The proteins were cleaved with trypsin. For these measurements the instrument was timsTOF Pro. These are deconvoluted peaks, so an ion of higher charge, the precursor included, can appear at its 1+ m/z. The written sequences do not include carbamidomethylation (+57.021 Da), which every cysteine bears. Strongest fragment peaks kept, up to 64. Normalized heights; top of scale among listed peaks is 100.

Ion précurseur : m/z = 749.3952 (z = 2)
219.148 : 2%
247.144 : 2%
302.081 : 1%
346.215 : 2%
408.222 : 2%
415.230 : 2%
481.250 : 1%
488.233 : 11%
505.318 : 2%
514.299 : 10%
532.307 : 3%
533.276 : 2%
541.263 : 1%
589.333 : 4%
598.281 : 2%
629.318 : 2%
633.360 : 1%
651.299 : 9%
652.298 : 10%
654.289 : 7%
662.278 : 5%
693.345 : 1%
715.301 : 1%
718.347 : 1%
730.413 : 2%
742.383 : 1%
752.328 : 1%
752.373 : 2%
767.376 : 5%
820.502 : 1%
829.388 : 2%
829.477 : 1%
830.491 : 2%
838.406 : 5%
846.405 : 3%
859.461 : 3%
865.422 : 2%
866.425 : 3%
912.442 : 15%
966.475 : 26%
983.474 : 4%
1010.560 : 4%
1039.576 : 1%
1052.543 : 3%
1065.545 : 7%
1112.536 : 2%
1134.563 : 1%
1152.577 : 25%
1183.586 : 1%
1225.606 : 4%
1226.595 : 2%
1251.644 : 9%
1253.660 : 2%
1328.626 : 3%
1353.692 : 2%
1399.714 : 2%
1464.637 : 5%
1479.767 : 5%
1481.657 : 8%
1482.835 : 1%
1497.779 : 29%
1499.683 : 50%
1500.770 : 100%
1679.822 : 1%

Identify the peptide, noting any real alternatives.
VFVSVTK(hib)YPDEK
Certainty: high, 90%

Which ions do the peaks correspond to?
y4 at 488.23; y5 at 651.30; y6 at 865.42; y7 at 966.48; y8 at 1065.55; y8++ at 533.28; y9 at 1152.58; y10 at 1251.64; b2 at 247.14; b3 at 346.22; b5 at 532.31; b6 at 633.36; b8 at 1010.56; y9-H2O at 1134.56; b4-H2O at 415.23; b5-H2O at 514.30; b7-H2O at 829.48; a2 at 219.15; parent at 1497.78

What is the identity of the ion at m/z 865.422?
The ion y6 gives the peak at m/z 865.422; it corresponds to the last 6 residues (KYPDEK), charge 1+.

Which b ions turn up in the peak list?
b2, b3, b5, b6 and b8.

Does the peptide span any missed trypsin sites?
No site was missed.